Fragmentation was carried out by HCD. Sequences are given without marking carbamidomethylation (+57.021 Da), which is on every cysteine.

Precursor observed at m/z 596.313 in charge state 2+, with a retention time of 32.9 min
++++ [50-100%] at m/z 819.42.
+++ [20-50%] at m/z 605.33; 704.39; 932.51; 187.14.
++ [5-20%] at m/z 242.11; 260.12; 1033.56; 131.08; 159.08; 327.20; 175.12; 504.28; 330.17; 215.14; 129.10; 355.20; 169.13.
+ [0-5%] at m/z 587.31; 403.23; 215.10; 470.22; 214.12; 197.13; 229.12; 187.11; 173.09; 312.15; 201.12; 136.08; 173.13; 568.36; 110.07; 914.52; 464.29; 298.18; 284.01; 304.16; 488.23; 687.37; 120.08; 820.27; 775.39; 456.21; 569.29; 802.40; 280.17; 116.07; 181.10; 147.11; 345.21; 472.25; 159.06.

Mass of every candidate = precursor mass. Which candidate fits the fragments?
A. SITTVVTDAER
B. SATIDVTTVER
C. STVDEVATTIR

B fits best. How many b and y ions match? 3 for A, 13 for B and 1 for C.

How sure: 0.99
Labelled peaks: 175.12 (y1); 304.16 (y2); 403.23 (y3); 504.28 (y4); 605.33 (y5); 704.39 (y6); 819.42 (y7); 932.51 (y8); 1033.56 (y9); 159.08 (b2); 260.12 (b3); 488.23 (b5); 587.31 (b6); 687.37 (y6-NH3); 802.40 (y7-NH3); 242.11 (b3-H2O); 355.20 (b4-H2O); 470.22 (b5-H2O); 569.29 (b6-H2O); 131.08 (a2); 173.09 (internal AT); 173.13 (internal VT-CO); 187.11 (internal DV-CO); 187.14 (internal TI-CO); 197.13 (internal TI-H2O); 201.12 (internal VT); 215.10 (internal DV); 215.14 (internal TI); 229.12 (internal ID); 312.15 (internal TID-H2O); 330.17 (internal TID)